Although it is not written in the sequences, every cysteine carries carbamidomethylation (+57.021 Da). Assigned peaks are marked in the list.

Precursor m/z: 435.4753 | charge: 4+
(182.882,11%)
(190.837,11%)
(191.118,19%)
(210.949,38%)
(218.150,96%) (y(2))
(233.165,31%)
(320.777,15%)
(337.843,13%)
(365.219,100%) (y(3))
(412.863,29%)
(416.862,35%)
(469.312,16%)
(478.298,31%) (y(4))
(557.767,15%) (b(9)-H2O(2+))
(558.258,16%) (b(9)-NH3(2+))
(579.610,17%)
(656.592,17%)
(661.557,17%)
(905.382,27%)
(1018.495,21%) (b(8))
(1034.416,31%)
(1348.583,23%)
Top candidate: VKEDRFENNELFAK
Confidence: 0.90
PTMs: none
Chemical formula: C77H119N21O25
Precursor error: +2.0 ppm
Intensity explained: 44%
Bonds covered: 4 of 13
Protein match: Protein diaphanous homolog 1 (DIAPH1, O60610)
Species: Homo sapiens
Observed mass: 1737.872 Da

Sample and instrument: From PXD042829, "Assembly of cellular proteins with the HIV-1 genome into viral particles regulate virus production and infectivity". The sample originates from Homo sapiens. The sample: strain: Jurkat Flp-In T-REx; material: GFP-trap immunoprecipitate from cell lysate. Peptides were generated by digestion with trypsin. Note that the instrument was Q Exactive. Processing: isotope clusters collapsed and converted to charge 1; other peaks left as measured.